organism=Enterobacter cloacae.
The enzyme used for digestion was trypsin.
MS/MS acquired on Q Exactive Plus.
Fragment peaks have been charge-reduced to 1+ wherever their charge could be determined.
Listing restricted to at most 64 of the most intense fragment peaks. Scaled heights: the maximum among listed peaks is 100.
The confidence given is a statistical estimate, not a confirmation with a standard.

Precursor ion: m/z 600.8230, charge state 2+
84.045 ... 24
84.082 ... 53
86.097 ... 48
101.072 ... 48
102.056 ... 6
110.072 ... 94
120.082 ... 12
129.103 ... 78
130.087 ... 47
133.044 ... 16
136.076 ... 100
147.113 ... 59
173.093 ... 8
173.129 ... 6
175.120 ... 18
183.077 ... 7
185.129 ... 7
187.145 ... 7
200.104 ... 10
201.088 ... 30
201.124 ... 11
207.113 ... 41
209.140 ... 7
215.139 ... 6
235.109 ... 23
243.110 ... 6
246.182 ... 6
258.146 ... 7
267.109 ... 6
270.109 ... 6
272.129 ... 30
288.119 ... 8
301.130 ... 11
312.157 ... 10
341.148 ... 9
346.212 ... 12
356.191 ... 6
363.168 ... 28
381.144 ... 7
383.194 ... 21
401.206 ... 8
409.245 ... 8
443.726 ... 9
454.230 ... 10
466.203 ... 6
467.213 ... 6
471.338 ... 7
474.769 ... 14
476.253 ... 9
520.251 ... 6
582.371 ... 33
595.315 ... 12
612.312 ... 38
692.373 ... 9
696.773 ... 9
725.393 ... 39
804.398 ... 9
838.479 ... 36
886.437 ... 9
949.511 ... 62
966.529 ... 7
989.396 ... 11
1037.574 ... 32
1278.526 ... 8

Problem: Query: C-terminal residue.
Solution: Lysine [K].

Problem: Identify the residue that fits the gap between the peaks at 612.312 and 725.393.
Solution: A gap of 113.081 fits leucine or isoleucine (L/I), residue mass 113.084.

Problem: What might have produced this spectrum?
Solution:
- YAQLLHEAQK (0.99)

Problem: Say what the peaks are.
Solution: 84.045 is E-H2O immonium, 84.082 is K-NH3 immonium, 86.097 is L/I immonium, 101.072 is Q immonium, 102.056 is E immonium, 110.072 is H immonium, 129.103 is y1-H2O+, 130.087 is y1-NH3+, 136.076 is Y immonium, 147.113 is y1+, 173.093 is EA-CO internal, 183.077 is EA-H2O internal, 200.104 is AQ internal, 201.088 is EA internal, 207.113 is a2+, 235.109 is b2+, 258.146 is y2-NH3+, 267.109 is HE internal, 346.212 is y3+, 363.168 is b3+, 466.203 is HEAQ internal, 474.769 is y8-H2O++, 476.253 is b4+, 612.312 is y5+, 725.393 is y6+, 838.479 is y7+, 949.511 is y8-NH3+, 966.529 is y8+, 1037.574 is y9+

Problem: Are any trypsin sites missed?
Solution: No missed sites.